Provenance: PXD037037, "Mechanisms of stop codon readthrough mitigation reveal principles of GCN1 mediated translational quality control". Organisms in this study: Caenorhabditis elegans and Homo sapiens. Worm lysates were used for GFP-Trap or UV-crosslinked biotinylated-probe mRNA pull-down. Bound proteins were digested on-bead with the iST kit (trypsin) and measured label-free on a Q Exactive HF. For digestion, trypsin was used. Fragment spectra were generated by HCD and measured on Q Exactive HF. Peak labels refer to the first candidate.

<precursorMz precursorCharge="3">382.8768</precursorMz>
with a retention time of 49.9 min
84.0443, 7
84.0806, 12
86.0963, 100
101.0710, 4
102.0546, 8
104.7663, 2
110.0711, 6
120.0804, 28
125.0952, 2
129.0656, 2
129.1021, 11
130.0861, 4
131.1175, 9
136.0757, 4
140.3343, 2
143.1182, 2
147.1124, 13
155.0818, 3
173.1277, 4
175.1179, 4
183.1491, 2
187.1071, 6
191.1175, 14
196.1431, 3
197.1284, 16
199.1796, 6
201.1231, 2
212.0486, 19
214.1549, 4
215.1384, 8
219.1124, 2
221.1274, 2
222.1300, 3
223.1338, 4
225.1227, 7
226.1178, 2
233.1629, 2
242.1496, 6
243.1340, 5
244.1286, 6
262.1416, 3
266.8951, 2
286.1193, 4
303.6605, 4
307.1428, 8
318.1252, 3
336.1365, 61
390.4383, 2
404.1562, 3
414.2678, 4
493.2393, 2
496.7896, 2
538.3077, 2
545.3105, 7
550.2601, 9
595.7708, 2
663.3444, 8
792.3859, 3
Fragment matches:
mz,ion
147.1124,y1
307.1428,y2
493.2393,y3
550.2601,y4
663.3444,y5
792.3859,y6
242.1496,b2
129.1021,y1-H2O
130.0861,y1-NH3
225.1227,b2-NH3
214.1549,a2
404.1562,internal GK(cm)C(cam)
84.0443,imm E-H2O
84.0806,imm K-NH3
86.0963,imm L/I
101.0710,imm Q
102.0546,imm E
Proposed peptides:
#1 LQIELGK(cm)C(cam)K (medium, 75%)
#2 something unlisted (very low, 25%)
Observed mass: 1145.609 Da